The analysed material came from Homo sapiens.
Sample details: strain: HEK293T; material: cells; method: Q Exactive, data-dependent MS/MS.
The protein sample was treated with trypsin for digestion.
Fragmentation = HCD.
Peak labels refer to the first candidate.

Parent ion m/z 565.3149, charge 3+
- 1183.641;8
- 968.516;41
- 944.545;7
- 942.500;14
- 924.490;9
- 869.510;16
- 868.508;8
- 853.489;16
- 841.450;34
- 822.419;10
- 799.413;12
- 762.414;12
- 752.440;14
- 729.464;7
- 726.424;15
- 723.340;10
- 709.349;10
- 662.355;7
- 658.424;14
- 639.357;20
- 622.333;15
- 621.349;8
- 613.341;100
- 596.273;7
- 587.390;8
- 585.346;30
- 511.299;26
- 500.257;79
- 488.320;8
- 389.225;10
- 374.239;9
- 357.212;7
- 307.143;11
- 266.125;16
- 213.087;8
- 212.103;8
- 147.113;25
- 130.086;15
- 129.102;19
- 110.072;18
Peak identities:
110.07,imm(H)
129.10,y1-H2O
130.09,y1-NH3
147.11,y1
266.13,internal-QH
357.21,y3-NH3
374.24,y3
500.26,b4
511.30,y4
585.35,a5
613.34,b5
622.33,y5-NH3
639.36,y5
726.42,b6
752.44,y6
841.45,b7
853.49,y7
924.49,b8-H2O
942.50,b8
968.52,y8
1183.64,b10
Peptide: RQSQLIDTLQHQVK
Confidence: near certain, 99%
Competing matches: nothing close
Modified residues: none | Explained intensity: 74% | Bonds covered: 9 of 13 | Observed mass: 1692.923 Da